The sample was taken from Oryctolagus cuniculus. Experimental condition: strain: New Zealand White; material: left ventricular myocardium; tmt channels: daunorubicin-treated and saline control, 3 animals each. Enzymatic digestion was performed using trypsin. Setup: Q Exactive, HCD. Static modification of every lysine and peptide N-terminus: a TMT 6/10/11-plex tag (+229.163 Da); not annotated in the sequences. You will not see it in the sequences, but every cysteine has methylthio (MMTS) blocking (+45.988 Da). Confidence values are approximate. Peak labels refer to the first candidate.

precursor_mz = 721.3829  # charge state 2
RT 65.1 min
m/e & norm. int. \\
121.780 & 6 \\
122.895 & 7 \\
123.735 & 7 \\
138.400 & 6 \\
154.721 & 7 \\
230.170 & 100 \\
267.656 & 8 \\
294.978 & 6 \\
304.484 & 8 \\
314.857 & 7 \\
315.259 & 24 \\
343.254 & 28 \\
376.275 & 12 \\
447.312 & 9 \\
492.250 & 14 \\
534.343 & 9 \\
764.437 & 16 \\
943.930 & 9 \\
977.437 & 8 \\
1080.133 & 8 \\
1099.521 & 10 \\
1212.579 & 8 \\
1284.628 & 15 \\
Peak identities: tag ion at 230.170; b1 at 343.254; a1 at 315.259; y5 at 764.437; b2 at 492.250; y1 at 376.275; y2 at 447.312; y3 at 534.343; b6-H2O at 977.437
Putative IDs:
- ICWTESAK, almost certain, 99%
Elemental formula: C58[13C]8H106N12[15N]2O17S2; Theoretical neutral mass: 1440.7511 Da; Error: +0.1 ppm; Matched intensity: 66%; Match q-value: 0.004; Taxon: Oryctolagus cuniculus; Observed mass: 1440.751 Da; Stretches of unproven order: T4-E5